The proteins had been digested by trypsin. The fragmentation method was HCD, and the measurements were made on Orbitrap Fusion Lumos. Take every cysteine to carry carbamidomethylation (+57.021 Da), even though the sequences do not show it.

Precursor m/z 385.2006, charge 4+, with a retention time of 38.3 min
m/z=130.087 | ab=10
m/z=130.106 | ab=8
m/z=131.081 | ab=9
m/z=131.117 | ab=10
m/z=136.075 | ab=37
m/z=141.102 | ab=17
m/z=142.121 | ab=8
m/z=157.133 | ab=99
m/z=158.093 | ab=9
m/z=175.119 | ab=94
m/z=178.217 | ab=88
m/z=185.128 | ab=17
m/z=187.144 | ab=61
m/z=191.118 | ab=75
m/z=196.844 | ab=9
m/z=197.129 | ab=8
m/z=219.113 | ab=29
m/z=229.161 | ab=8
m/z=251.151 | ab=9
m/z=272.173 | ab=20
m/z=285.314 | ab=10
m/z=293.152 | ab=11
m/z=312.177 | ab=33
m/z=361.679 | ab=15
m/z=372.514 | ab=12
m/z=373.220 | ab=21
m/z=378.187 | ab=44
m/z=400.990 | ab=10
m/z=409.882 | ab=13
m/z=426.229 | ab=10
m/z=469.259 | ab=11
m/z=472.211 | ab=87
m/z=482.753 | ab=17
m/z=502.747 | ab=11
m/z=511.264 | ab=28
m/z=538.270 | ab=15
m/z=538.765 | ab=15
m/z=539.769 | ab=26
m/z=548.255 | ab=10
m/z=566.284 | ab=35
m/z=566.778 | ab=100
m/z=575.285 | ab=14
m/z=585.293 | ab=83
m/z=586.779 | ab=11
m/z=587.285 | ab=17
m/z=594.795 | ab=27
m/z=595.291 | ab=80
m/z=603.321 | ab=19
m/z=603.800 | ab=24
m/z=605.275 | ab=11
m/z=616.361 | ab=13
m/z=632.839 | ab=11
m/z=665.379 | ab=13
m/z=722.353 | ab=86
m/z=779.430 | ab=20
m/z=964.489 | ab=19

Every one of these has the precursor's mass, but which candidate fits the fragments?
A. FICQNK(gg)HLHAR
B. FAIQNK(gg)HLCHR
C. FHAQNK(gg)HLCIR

B
The counts of b and y ions that match are 1 for A, 12 for B and 1 for C.

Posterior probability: 99%
Labelled peaks:
ion	m/z
y1	175.119
y2	312.177
y3	472.211
y4	585.293
y4²⁺	293.152
y5	722.353
y5²⁺	361.679
y6	964.489
y6²⁺	482.753
y7²⁺	539.769
y8²⁺	603.800
b2	219.113
y1-NH3	158.093
y8-NH3²⁺	595.291
a2	191.118
AI-CO internal	157.133
AI internal	185.128
HL internal	251.151